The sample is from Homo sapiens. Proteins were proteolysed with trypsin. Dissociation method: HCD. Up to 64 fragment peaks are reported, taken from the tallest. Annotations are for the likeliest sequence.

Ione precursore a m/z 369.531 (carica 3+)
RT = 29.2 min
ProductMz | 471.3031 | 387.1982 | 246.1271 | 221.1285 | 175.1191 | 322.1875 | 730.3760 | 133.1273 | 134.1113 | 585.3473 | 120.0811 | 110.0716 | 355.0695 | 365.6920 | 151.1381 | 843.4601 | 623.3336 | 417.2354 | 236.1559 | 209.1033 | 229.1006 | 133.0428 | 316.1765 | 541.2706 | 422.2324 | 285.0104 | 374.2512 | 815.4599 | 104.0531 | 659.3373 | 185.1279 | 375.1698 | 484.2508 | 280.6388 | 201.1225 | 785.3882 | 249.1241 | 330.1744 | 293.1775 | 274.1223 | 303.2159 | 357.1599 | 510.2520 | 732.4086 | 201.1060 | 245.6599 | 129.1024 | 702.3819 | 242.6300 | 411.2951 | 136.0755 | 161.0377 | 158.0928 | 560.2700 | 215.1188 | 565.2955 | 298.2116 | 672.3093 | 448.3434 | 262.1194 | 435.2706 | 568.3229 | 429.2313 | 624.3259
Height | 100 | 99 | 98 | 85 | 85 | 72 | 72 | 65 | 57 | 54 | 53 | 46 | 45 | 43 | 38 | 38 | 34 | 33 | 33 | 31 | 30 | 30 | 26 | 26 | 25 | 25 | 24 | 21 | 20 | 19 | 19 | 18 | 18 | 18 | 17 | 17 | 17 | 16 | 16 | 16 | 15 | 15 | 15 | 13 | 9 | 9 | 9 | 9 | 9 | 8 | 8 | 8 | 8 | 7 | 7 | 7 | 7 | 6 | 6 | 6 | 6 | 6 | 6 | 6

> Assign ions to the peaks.
m/z 175.1191: y1 +R
m/z 303.2159: y2 +K
m/z 374.2512: y3 +A
m/z 471.3031: y4 +P
m/z 236.1559: y4^2+
m/z 585.3473: y5 +N
m/z 293.1775: y5^2+
m/z 732.4086: y6 +F
m/z 417.2354: y7^2+ +T
m/z 274.1223: b2 +C(cam)L
m/z 375.1698: b3 +T
m/z 158.0928: y1-NH3
m/z 568.3229: y5-NH3
m/z 815.4599: y7-H2O
m/z 357.1599: b3-H2O
m/z 133.0428: a1
m/z 246.1271: a2
m/z 120.0811: immonium F

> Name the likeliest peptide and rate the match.
C(cam)LTFNPAKR [0.99]